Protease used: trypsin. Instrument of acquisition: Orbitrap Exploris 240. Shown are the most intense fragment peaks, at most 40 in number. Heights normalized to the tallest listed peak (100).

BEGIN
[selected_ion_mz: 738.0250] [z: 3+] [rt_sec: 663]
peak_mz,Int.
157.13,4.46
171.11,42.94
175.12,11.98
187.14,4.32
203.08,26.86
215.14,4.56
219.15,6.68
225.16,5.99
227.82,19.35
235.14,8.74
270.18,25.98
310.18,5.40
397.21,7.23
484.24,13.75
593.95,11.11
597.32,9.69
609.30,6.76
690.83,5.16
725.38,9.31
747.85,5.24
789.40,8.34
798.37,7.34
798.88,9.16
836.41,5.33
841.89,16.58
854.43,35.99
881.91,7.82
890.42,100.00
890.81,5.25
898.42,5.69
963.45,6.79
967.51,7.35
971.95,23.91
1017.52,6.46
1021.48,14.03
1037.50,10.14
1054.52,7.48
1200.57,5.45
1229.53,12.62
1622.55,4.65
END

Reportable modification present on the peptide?
No, there is none to report.

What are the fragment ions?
{"y1": 175.12, "y8": 1054.52, "y9++": 609.30, "y10++": 690.83, "y11++": 747.85, "y12++": 798.37, "y13++": 841.89, "y14++": 890.42, "y15++": 971.95, "y16++": 1021.48, "b2": 171.11, "b3": 270.18, "y8-NH3": 1037.50, "y12++ isotope": 798.88}

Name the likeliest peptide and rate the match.
1. AVVYPSTNYYPYGWGYRR, 99%

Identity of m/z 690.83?
The peak at m/z 690.83 is the ion y10++, which here means the last 10 residues (YYPYGWGYRR), charge 2+.